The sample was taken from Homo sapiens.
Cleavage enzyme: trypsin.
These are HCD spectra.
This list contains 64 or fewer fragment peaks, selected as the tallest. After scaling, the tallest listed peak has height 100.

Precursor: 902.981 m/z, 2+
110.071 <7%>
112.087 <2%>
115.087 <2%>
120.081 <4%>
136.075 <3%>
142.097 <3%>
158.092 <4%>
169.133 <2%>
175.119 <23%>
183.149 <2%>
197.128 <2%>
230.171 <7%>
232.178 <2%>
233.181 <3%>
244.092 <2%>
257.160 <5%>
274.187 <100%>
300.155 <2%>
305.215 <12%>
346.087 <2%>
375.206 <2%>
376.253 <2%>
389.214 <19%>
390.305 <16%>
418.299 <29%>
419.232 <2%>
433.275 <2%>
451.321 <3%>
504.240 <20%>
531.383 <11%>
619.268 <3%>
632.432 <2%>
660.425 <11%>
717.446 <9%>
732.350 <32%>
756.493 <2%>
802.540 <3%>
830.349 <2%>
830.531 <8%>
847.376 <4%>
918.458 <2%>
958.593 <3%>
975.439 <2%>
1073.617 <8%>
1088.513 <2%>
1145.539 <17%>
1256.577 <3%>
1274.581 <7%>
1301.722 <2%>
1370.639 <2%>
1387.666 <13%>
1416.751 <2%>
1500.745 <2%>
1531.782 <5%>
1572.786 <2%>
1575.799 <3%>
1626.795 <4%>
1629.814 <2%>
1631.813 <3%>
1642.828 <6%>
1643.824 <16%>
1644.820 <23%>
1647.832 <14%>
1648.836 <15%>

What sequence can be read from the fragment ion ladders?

At charge 2+, a precursor m/z of 902.981 gives a neutral mass of 1803.947 Da.

y series (read from the C-terminus; start 19.018, water plus a proton):
y1 175.119: +156.101 = R
y2 274.187: +99.068 = V
y3 389.214: +115.027 = D
y4 504.240: +115.026 = D
y5 619.268: +115.028 = D
y6 732.350: +113.082 = L/I
y7 847.376: +115.026 = D
y8 975.439: +128.063 = Q
y9 1088.513: +113.074 = L/I
y10 1145.539: +57.026 = G
y11 1274.581: +129.042 = E
y12 1387.666: +113.085 = L/I
From the end of the y ladder to the whole peptide (MH+): 417.29 = L/I with the terminal +304.21

b series, reading in from the N-terminus, initial value a proton (1.007):
b1 418.299: +417.292 = L/I with the terminal +304.21
b2 531.383: +113.084 = L/I
b3 660.425: +129.042 = E
b4 717.446: +57.021 = G
b5 830.531: +113.085 = L/I
b6 958.593: +128.062 = Q
b7 1073.617: +115.024 = D
b9 1301.722: +228.105 = a gap that could be D + L/I, or E + V, or M + P, or N + N
b10 1416.751: +115.029 = D
b11 1531.782: +115.031 = D
Subtract the last b ion from the whole peptide (MH+, less water): 255.16 = a gap that could be R + V

Match: (tmtpro)-IIEGLQDLDDDVR, calculated mass 1803.954 Da. These steps cannot tell L from I.

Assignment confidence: confident, 99%
Ion assignments: 112.087: immonium R-17, 158.092: y1-17, 175.119: y1, 244.092: internal QD, 257.160: y2-17, 274.187: y2, 300.155: internal IEG, 305.215: whole tag, 346.087: internal DDD, 389.214: y3, 390.305: a1, 418.299: b1, 504.240: y4, 531.383: b2, 619.268: y5, 632.432: a3, 660.425: b3, 717.446: b4, 732.350: y6, 802.540: a5, 830.349: y7-17, 830.531: b5, 847.376: y7, 958.593: b6, 975.439: y8, 1073.617: b7, 1088.513: y9, 1145.539: y10, 1256.577: y11-18, 1274.581: y11, 1301.722: b9, 1370.639: y12-17, 1387.666: y12, 1416.751: b10, 1531.782: b11